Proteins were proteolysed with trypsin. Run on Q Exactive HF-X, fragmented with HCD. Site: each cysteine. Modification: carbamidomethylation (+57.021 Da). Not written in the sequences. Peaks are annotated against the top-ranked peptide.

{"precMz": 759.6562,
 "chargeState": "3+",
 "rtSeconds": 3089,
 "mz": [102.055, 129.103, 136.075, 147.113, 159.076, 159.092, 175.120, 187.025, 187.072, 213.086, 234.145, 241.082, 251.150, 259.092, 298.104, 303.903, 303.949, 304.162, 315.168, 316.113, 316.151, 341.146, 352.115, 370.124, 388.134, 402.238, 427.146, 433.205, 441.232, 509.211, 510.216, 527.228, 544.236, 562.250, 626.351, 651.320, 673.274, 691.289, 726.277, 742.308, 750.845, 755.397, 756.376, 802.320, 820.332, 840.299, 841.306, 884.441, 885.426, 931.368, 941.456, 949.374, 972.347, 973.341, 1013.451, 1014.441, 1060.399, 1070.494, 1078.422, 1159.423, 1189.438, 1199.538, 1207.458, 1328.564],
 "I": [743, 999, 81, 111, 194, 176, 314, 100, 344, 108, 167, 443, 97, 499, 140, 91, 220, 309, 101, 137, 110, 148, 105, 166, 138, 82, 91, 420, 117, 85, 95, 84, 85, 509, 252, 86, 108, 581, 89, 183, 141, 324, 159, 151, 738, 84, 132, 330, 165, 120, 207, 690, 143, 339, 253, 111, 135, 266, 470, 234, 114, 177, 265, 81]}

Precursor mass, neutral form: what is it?
2275.947 Da. Working: subtract the proton mass 1.00728 from the m/z, then multiply by 3.

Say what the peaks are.
102.055 E immonium, 159.076 a2, 175.120 y1, 187.072 b2, 241.082 EE-H2O internal, 259.092 EE internal, 298.104 EEG-H2O internal, 304.162 y2, 315.168 b3, 316.113 EEG internal, 370.124 EEE-H2O internal, 388.134 EEE internal, 433.205 y3, 441.232 PTLE internal, 544.236 y4-H2O, 562.250 y4, 626.351 b6, 673.274 y5-H2O, 691.289 y5, 755.397 b7, 802.320 y6-H2O, 820.332 y6, 884.441 b8, 931.368 y7-H2O, 941.456 b9, 949.374 y7, 1060.399 y8-H2O, 1070.494 b10, 1078.422 y8, 1189.438 y9-H2O, 1199.538 b11, 1207.458 y9

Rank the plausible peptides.
DAKPTLEEGEEEEEEEEER
Confidence: 99%